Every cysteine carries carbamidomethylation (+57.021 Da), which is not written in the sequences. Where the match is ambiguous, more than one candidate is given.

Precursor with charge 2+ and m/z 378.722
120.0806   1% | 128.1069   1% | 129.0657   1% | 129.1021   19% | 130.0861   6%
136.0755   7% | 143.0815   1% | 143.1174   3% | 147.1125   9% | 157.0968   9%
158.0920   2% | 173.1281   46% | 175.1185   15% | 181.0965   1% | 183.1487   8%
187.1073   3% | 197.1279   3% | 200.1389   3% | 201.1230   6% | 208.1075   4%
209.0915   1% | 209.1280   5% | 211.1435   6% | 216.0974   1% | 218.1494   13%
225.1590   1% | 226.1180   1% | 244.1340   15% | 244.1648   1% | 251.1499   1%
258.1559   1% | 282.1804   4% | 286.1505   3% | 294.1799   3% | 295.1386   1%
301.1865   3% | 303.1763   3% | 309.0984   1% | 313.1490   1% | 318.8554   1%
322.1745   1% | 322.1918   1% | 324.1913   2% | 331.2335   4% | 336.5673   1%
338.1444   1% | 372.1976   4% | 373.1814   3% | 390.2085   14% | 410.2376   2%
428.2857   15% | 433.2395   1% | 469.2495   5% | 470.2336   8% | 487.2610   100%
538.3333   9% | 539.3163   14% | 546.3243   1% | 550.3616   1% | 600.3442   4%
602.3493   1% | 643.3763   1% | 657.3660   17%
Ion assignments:
y1 +R 175.1185
y2 +Q 303.1763
y3 +S 390.2085
y4 +P 487.2610
y4^2 244.1340
y5 +I 600.3442
y6 +G 657.3660
b2 +VG 157.0968
y1-NH3 158.0920
y2-NH3 286.1505
y3-H2O 372.1976
y3-NH3 373.1814
y4-H2O 469.2495
y4-NH3 470.2336
a2 129.1021
int IP-CO 183.1487
int IP 211.1435
int SQ 216.0974
int PSQ-H2O 295.1386
int PSQ 313.1490
Best candidate: VGIPSQR
Chance of being right: 99%
Modified residues: none
Formula: C32H57N11O10
Calculated mass: 755.4290 Da
Cleavages seen: 6 of 6
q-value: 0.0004
Protein match: tRNA threonylcarbamoyladenosine dehydratase 2 (TCD2, P36101)
Location: 348-354
Precursor neutral mass: 755.429 Da
Order taken from the database: none

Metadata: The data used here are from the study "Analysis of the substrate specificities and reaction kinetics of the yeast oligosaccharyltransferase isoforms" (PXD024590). The sample comes from Saccharomyces cerevisiae. Experimental condition: strain: BY4742 derivative; material: purified oligosaccharyltransferase complex; genotype: OST3 complex only (ost6 deletion, OST3 overexpression, OST4-1D4 tag); extract: tryptic peptides, EndoH deglycosylated. Digestion of the proteins employed trypsin. Setup: Q Exactive, HCD.